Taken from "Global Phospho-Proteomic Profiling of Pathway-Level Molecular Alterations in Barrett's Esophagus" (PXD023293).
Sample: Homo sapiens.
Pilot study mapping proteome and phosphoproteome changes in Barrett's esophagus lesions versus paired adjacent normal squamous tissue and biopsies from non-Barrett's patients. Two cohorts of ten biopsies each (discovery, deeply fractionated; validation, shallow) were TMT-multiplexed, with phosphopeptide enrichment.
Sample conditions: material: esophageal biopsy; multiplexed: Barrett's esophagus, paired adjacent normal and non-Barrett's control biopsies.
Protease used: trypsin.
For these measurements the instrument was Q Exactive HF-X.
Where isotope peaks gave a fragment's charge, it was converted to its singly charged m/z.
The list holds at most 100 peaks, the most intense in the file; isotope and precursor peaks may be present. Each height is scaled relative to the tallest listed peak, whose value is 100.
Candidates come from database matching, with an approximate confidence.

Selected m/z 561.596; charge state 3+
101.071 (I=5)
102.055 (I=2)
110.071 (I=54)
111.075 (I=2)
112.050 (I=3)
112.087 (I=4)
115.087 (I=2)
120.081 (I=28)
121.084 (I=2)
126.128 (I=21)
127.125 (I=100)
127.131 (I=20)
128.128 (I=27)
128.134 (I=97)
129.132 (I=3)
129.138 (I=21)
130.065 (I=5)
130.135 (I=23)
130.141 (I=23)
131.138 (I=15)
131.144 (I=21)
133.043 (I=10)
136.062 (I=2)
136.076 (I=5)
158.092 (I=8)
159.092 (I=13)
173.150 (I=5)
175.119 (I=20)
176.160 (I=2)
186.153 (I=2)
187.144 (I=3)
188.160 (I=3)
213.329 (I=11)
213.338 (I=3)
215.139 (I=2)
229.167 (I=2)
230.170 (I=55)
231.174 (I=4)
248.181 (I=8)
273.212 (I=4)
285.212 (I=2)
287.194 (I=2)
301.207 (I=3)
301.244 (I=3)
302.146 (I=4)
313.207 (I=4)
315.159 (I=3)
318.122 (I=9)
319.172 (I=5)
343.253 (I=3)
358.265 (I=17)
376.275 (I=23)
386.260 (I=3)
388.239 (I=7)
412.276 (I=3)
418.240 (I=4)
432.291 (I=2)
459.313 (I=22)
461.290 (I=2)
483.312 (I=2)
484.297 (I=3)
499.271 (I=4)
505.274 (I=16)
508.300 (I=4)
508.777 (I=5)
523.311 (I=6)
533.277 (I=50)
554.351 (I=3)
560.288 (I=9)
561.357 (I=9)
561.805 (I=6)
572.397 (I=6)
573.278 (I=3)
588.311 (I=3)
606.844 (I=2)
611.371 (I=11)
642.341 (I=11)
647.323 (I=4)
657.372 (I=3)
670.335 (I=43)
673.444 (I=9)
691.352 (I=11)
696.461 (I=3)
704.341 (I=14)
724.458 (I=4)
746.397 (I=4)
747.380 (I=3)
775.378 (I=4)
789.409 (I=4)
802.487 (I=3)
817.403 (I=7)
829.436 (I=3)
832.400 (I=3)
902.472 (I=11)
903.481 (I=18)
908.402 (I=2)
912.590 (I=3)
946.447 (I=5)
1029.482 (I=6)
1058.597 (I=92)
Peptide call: [+229.1629]-ASGDSGAGC[+57.0215]WSVSGR
Conf.: secure
Calculated mass: 1681.7681 Da
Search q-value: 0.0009
Source protein: Tripeptidyl-peptidase 1 (TPP1, O14773)
Location: 357-371
Taxon: Homo sapiens
Observed mass: 1681.766 Da
Specificity: one end was not made by the enzyme
Fragment ions: 112.09 = R-NH3 immonium, 126.13 = tag reporter, 127.13 = tag reporter, 127.13 = tag reporter, 128.13 = tag reporter, 128.13 = tag reporter, 129.13 = tag reporter, 129.14 = tag reporter, 130.14 = tag reporter, 130.14 = tag reporter, 131.14 = tag reporter, 131.14 = tag reporter, 133.04 = C(cam) immonium, 158.09 = y1-NH3, 159.09 = W immonium, 175.12 = y1, 230.17 = cleaved tag, 231.17 = cleaved tag isotope, 273.21 = a1, 301.21 = b1, 302.15 = y3-NH3, 319.17 = y3, 388.24 = b2, 418.24 = y4, 505.27 = y5, 647.32 = b5, 691.35 = y6, 704.34 = b6, 747.38 = a7, 775.38 = b7, 832.40 = b8, 908.40 = y8